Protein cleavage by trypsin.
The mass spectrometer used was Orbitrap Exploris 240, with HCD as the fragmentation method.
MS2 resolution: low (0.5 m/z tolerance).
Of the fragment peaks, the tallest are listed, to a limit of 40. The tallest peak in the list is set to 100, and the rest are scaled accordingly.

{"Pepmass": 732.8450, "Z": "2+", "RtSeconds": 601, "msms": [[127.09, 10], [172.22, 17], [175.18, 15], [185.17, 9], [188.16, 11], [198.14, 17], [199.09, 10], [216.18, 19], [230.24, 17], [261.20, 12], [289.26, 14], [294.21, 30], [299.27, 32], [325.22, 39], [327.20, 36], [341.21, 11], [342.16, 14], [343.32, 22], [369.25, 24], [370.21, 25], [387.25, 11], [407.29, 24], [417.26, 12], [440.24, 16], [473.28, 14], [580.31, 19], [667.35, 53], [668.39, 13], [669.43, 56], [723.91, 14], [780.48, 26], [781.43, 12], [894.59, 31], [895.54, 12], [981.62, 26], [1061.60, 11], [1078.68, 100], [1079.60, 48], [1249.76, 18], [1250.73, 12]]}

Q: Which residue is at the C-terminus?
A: The residue is arginine (R).

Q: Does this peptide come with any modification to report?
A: Modifications to report: none.

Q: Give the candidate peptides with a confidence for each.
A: QSGNPSNLSYQNR - high

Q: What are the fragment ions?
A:
y9: 1078.68
y5: 667.35
y9 M+1: 1079.60
y7: 894.59
y6 or b8-H2O: 780.48
y8: 981.62
b4-NH3: 370.21
b4-H2O: 369.25
y4: 580.31
b2: 216.18
y11: 1249.76
b2-H2O: 198.14
y1: 175.18
y2: 289.26
precursor-H2O^2+: 723.91
y3: 417.26
y7 M+1: 895.54
y11 M+1: 1250.73
b4: 387.25
y9-NH3: 1061.60
a2: 188.16